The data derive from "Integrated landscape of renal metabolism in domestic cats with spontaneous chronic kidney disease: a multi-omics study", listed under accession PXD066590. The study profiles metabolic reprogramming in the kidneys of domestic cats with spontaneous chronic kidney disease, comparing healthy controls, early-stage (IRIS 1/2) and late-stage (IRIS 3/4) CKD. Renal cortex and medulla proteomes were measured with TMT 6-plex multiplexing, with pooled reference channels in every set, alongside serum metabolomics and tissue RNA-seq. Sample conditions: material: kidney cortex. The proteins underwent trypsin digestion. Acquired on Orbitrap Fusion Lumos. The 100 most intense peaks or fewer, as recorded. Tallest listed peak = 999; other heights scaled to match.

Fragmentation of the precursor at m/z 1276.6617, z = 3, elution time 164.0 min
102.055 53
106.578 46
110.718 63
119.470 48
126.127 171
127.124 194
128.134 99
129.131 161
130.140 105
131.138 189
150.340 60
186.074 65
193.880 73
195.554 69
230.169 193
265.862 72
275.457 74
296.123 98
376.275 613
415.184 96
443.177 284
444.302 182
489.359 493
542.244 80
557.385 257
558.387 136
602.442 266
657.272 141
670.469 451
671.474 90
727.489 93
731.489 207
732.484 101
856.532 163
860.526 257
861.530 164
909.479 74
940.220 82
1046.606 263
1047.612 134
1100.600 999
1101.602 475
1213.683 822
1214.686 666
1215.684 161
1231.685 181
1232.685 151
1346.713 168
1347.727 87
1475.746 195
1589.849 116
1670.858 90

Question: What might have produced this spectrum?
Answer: [TMT6plex]-LTIIGEEDLPSEEVDQELIEDGQWEEILK[TMT6plex]
Certainty: very strong
Other contenders: nothing close

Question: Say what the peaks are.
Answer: b8 1100.60 | b9 1213.68 | b9 isotope 1214.69 | y1 376.28 | y2 489.36 | b8 isotope 1101.60 | b4 670.47 | internal PSEE 443.18 | y3 602.44 | y6 1046.61 | b3 557.39 | y5 860.53 | y4 731.49 | y10 1475.75 | reporter ion 127.12 | tag ion 230.17 | reporter ion 131.14 | b2 444.30 | y8 1231.69 | reporter ion 126.13 | y9 1346.71 | y5 isotope 861.53 | b6 856.53 | b9 2nd isotope 1215.68 | reporter ion 129.13 | y8 isotope 1232.69 | internal PSEEVD 657.27 | b3 isotope 558.39 | y6 isotope 1047.61 | reporter ion 130.14 | reporter ion 128.13 | internal IEDG 415.18 | b5 727.49 | b4 isotope 671.47 | y9 isotope 1347.73 | internal PSEEV 542.24 | Imm-E 102.06

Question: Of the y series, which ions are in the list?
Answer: y1, y2, y3, y4, y5, y6, y8, y9 and y10.

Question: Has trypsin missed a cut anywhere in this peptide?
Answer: Zero missed sites.

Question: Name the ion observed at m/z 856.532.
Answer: m/z 856.532 represents b6, namely the first 6 residues (LTIIGE), charge 1+.

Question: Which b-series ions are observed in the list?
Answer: b2, b3, b4, b5, b6, b8 and b9.